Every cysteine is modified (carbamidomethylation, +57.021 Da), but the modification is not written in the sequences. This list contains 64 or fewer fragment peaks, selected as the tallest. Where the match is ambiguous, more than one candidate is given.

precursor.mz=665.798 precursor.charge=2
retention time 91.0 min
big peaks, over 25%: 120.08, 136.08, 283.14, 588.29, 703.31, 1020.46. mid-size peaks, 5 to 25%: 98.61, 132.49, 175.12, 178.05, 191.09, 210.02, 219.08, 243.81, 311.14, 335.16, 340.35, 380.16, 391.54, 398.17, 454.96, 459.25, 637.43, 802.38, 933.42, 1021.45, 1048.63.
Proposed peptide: FYSMVDEFHR (99%)
Modifications: none
Matched intensity: 82%
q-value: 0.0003
Taxon: Chlamydomonas reinhardtii
Precursor neutral mass: 1329.581 Da
Ions assigned:
ion	m/z
a2	283.14
immonium F	120.08
immonium Y	136.08
y8	1020.46
y5	703.31
y4	588.29
y6	802.38
y1	175.12
b3	398.17
y7	933.42
b2	311.14
b3-H2O	380.16
y3	459.25
int. SM-CO	191.09
int. SM	219.08

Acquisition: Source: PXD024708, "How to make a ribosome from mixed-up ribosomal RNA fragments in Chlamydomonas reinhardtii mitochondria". The biological material was derived from Chlamydomonas reinhardtii. Proteolytic enzyme: trypsin. MS instrument: Q Exactive.